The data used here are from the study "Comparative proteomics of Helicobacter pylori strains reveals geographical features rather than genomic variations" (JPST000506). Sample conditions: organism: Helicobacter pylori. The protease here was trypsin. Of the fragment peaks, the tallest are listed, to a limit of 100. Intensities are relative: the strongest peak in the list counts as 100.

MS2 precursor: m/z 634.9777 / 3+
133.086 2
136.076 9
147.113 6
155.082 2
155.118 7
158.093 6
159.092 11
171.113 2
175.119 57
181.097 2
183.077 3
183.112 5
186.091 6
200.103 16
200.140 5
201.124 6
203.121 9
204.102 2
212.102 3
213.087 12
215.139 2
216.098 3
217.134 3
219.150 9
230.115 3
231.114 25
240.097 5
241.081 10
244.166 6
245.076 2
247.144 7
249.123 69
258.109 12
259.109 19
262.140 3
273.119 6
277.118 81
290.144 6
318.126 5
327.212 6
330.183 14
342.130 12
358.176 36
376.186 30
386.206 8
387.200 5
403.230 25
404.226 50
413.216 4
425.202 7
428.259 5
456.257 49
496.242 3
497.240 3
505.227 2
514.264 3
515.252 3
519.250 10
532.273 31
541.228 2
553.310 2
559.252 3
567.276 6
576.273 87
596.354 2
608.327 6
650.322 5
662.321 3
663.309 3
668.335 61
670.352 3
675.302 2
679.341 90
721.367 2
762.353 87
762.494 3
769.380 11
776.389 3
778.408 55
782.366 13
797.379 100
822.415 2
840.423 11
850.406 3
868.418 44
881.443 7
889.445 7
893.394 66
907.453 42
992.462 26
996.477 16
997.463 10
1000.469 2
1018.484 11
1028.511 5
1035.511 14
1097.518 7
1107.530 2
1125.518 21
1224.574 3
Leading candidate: [+57.0215]-RIEPDEAQEVFELDR
Assignment confidence: favoured
Fragment annotation: 175.119 y1, 290.144 y2, 403.230 y3, 532.273 y4, 679.341 y5, 778.408 y6, 907.453 y7, 1035.511 y8, 327.212 b2, 456.257 b3, 553.310 b4, 668.335 b5, 797.379 b6, 868.418 b7, 996.477 b8, 1125.518 b9, 158.093 y1-NH3, 273.119 y2-NH3, 386.206 y3-NH3, 514.264 y4-H2O, 662.321 y5-NH3, 889.445 y7-H2O, 1018.484 y8-NH3, 650.322 b5-H2O, 850.406 b7-H2O, 428.259 a3, 769.380 a6, 840.423 a7, 1097.518 a9, 200.103 int(AQ), 213.087 int(PD), 219.150 int(VF-CO), 230.115 int(QE-CO), 240.097 int(QE-H2O), 245.076 int(DE), 247.144 int(VF), 249.123 int(FE-CO), 258.109 int(QE), 259.109 int(FE-H2O), 277.118 int(FE), 342.130 int(EPD), 358.176 int(EVF-H2O), 376.186 int(EVF), 505.227 int(EVFE), 541.228 int(PDEAQ)